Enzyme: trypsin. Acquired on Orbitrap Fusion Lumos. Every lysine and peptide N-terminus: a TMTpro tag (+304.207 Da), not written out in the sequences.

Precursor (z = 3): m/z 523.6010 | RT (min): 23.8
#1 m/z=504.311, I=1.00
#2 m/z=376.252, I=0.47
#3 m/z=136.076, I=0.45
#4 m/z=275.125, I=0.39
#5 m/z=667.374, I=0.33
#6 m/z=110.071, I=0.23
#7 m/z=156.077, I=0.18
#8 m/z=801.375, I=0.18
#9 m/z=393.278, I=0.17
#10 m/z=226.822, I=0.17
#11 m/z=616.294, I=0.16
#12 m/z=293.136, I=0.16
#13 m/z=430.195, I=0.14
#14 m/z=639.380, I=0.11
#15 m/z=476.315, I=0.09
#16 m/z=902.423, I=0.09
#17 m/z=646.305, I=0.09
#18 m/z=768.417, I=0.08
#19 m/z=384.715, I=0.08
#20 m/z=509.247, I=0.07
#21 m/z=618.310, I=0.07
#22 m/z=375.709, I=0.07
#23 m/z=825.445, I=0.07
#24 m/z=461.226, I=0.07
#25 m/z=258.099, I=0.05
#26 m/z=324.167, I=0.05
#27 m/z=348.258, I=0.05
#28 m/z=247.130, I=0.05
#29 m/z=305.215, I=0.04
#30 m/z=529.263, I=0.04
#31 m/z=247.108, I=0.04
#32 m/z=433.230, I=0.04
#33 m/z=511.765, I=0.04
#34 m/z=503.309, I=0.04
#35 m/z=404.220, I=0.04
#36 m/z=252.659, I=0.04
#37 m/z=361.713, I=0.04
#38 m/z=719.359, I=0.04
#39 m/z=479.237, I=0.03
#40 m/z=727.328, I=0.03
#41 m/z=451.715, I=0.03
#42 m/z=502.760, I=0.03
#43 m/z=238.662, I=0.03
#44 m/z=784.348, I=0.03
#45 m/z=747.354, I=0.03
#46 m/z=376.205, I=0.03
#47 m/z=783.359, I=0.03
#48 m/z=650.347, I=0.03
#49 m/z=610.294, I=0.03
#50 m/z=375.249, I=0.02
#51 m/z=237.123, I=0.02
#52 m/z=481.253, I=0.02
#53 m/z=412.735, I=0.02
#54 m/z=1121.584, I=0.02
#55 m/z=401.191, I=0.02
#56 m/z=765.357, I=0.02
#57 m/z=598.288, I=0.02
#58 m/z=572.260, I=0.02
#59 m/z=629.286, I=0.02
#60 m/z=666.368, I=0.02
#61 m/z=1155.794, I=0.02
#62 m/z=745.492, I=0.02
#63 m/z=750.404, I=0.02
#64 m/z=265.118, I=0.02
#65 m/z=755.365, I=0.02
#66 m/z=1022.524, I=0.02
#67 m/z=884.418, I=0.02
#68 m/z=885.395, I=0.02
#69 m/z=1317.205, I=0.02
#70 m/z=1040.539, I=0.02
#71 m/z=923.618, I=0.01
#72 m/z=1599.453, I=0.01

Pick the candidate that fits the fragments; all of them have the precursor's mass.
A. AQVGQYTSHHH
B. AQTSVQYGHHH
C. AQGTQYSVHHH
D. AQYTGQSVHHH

It's D: AQYTGQSVHHH. Matches among the b and y ions: 5 for A, 5 for B, 8 for C and 15 for D.

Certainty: very high, 99%
Peak assignments:
504.31,b2
376.25,b1
136.08,immonium Y
275.13,y2-H2O
667.37,b3
110.07,immonium H
156.08,y1
801.38,y7
616.29,y5
293.14,y2
430.20,y3
639.38,a3
476.32,a2
902.42,y8
768.42,b4
825.45,b5
461.23,int(SVHH)
324.17,int(SVH)
348.26,a1
305.22,tag ion
529.26,y4
247.11,int(YT-H2O)
727.33,y6-NH3
451.72,y8++
784.35,y7-NH3
783.36,y7-H2O
650.35,b3-NH3
237.12,int(YT-CO)
1121.58,b8-H2O
401.19,y7++
598.29,y5-H2O
750.40,b4-H2O
265.12,int(YT)
1022.52,b7-H2O
884.42,y8-H2O
885.40,y8-NH3
1040.54,b7